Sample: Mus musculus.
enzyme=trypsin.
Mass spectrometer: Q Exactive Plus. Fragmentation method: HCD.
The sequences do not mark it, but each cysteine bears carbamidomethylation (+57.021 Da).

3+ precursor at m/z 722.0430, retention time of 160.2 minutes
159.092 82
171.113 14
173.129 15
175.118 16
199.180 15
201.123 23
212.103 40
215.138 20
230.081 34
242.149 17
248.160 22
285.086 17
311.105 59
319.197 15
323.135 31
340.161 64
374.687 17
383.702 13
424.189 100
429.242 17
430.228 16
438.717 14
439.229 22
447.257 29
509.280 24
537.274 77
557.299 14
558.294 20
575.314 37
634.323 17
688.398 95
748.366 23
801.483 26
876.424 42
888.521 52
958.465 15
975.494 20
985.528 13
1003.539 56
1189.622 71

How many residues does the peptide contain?
A total of 18 residues.

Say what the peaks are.
248.160 (y2 +TK), 319.197 (y3 +A), 447.257 (y4 +Q), 575.314 (y5 +Q), 688.398 (y6 +I), 801.483 (y7 +I), 888.521 (y8 +S), 1003.539 (y9 +D), 1189.622 (y10 +W), 311.105 (b2 +YM[Oxidation]), 424.189 (b3 +L), 537.274 (b4 +L), 634.323 (b5 +P), 748.366 (b6 +N), 876.424 (b7 +Q), 975.494 (b8 +V), 429.242 (y4-H2O), 430.228 (y4-NH3), 557.299 (y5-H2O), 558.294 (y5-NH3), 985.528 (y9-H2O), 958.465 (b8-NH3), 509.280 (a4), 173.129 (int(SI-CO)), 201.123 (int(SI)), 212.103 (int(PN)), 242.149 (int(IQ)), 340.161 (int(PNQ)), 439.229 (int(PNQV)), 159.092 (immonium W)

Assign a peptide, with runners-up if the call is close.
YM[Oxidation]LLPNQVWDSIIQQATK [0.99]

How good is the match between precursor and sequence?
+1.7 ppm, based on a calculated m/z of 722.0418.